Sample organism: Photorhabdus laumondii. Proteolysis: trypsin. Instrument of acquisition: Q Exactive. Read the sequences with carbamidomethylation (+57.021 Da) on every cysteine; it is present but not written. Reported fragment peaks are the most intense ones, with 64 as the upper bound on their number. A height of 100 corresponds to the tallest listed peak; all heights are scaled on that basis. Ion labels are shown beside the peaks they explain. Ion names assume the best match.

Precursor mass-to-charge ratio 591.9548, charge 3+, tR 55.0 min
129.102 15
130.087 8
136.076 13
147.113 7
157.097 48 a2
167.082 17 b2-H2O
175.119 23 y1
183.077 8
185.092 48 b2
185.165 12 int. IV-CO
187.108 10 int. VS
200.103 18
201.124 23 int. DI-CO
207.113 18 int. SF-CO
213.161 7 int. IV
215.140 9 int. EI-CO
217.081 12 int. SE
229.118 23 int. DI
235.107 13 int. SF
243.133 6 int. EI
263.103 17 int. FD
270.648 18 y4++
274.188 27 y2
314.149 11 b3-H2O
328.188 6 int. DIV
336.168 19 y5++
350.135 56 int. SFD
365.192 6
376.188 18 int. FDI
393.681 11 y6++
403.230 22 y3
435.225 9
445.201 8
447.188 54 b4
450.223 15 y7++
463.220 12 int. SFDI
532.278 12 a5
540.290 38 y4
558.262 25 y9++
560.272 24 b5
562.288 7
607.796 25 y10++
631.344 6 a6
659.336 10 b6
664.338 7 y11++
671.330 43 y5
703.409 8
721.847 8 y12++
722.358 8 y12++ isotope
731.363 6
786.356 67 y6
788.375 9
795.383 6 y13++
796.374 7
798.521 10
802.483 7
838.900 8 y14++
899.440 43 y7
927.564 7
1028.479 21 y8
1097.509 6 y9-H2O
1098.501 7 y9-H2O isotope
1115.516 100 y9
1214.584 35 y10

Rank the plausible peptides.
PSFDIVSEIDMHEVR (99%)

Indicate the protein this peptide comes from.
Nucleotide-binding protein plu3881 (plu3881, Q7N0K1), residues 2 to 16.

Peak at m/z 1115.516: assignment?
Peak at m/z 1115.516, assigned y9: the last 9 residues (SEIDMHEVR), charge 1+.